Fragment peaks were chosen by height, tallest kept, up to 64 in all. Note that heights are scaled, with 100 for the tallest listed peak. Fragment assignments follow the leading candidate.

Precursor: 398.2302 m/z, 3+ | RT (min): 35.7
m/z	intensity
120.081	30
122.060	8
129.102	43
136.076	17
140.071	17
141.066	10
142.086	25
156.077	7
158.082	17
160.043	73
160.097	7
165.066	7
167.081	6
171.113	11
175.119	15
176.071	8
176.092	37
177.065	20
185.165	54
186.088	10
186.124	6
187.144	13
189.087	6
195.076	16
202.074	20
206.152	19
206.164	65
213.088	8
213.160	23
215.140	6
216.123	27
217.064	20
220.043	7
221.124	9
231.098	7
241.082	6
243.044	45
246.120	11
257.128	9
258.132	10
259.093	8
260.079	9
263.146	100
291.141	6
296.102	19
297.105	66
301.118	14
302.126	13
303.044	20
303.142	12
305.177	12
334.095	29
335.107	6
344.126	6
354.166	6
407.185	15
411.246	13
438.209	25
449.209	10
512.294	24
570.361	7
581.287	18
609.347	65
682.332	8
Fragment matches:
- y1, 175.12
- a2, 231.10
- b2-H2O, 241.08
- b2, 259.09
- y5²⁺, 305.18
- b3-H2O, 354.17
- y3, 411.25
- y4, 512.29
- y5, 609.35
Call: EELVIPTHVR [leaning]
Neutral mass: 1191.669 Da

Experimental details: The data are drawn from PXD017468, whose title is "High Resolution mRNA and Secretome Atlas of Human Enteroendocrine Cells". Sample species: Homo sapiens. Sample details: material: organoid conditioned medium; treatment: forskolin; dose: 10 µM; time: 24 h secretion after 5 days differentiation; extract: 10 kDa filtrate, endogenous peptides. Digestion was done with trypsin. Acquisition details: instrument Q Exactive HF, fragmentation HCD.